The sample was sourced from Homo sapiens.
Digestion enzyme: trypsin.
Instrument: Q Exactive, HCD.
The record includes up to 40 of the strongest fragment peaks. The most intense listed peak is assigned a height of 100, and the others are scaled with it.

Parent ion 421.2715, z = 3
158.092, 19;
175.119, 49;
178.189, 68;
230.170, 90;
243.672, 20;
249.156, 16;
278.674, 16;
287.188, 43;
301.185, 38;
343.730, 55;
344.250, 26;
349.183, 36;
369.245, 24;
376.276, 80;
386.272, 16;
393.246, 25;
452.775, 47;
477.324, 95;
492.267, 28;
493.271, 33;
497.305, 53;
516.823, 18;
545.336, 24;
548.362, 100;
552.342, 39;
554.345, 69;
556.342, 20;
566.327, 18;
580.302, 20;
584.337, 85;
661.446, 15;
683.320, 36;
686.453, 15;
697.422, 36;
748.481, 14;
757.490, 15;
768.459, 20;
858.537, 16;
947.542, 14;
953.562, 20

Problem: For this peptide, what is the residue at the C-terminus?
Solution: That is lysine (K).

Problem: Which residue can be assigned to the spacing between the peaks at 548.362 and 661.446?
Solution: Measured gap 113.084 versus residue mass 113.084: a match to leucine or isoleucine (L/I).

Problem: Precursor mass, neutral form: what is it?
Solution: 1260.793 Da, where the mass equals 3 times (m/z − 1.00728).

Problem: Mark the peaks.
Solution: y(1) = 376.276, y(2) = 477.324, y(3) = 548.362, y(4) = 661.446, y(5) = 748.481, b(1) = 386.272, b(3)(2+) = 301.185, b(5)(2+) = 393.246, b(2)-NH3 = 497.305, b(2)-NH3(2+) = 249.156, b(3)-NH3 = 584.337, b(4)-NH3 = 697.422, b(5)-NH3 = 768.459, tag ion = 230.170

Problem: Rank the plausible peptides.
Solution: (tmt)-RQSLATK(tmt) (very high, 99%)

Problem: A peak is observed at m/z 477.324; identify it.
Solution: Peak at m/z 477.324, assigned y(2): the last 2 residues (TK), charge 1+.